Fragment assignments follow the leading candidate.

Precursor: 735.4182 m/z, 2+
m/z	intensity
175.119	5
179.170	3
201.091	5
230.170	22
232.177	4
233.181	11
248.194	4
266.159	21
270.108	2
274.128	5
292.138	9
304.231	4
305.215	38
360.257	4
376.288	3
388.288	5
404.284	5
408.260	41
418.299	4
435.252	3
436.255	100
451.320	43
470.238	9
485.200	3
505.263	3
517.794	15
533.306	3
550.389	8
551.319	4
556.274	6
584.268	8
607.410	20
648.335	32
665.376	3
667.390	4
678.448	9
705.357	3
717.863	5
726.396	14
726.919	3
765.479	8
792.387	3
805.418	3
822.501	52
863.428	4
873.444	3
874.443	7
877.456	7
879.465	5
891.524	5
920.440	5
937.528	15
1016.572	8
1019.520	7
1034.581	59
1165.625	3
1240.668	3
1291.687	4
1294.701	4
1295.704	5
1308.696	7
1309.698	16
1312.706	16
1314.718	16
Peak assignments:
- internal PN(+0.98)G, 270.11
- whole tag, 305.22
- a1, 408.26
- b1, 436.26
- y1, 451.32
- internal PN(+0.98)GSAG, 485.20
- y8^2, 517.79
- b2, 533.31
- y2, 550.39
- y3, 607.41
- b3, 648.34
- y4, 678.45
- b4, 705.36
- y5, 765.48
- b5, 792.39
- y6, 822.50
- b6, 863.43
- b7, 920.44
- y7, 937.53
- y8-H2O, 1016.57
- b8, 1019.52
- y8, 1034.58
Potential peptides: {"(+304.21)-MPN(+0.98)GSAGVK(+304.21)": "99%"}
Formula: C51[13C]14H110N12[15N]4O19S | Calculated mass: 1468.8205 Da | Explained intensity: 63% | Cleavages seen: 8 of 8 | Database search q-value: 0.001 | Source protein: Heat shock 70 kDa protein 4L (HSPA4L, O95757) | Location: 94-102 | Taxon: Homo sapiens

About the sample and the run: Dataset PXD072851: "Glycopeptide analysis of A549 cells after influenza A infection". The digesting enzyme was trypsin. The method of fragmentation was HCD.